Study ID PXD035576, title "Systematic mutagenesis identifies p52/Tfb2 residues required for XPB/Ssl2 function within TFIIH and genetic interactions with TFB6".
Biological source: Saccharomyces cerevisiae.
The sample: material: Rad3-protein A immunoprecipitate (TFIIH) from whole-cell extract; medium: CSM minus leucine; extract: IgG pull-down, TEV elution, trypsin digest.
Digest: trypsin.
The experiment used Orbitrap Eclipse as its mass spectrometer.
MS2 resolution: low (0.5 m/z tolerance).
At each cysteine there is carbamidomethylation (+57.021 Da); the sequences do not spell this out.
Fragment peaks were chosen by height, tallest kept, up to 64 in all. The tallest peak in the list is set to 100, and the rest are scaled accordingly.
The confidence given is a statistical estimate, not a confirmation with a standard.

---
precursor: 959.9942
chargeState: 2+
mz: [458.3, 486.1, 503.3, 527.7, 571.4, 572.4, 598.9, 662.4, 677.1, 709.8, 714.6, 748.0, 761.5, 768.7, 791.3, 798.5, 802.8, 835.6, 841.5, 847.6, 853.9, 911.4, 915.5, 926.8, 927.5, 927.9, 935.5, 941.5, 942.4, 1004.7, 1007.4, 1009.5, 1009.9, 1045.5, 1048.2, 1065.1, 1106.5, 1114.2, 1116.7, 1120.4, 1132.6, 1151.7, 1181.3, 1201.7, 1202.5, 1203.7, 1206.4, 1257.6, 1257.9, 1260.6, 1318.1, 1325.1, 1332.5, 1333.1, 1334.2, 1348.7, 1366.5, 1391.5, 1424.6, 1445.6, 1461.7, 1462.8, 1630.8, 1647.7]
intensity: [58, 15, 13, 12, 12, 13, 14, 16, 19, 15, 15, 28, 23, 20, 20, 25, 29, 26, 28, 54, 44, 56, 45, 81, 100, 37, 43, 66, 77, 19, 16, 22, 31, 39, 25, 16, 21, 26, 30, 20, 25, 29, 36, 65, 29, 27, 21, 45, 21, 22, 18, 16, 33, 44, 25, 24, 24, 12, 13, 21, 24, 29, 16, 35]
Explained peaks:
458.3  y3 +WPR
571.4  y4 +L
798.5  y6 +NI
486.1  b4
1348.7  b11
1461.7  b12 +L
1647.7  b13 +W
1630.8  b13-17
Call: LENEFVQNFNILWPR - highly likely
PTMs: none
Elemental formula: C90H131N23O24
Calculated mass: 1917.9737 Da
Share of listed intensity explained: 11%
Bonds covered: 5 of 14
From protein: Putative ATP-dependent RNA helicase ECM32 (ECM32, P32644)
Protein positions: 496-510
Measured neutral mass: 1917.974 Da
Order not shown by the fragments: L1-E4, F5-F9, N10-I11, P14-R15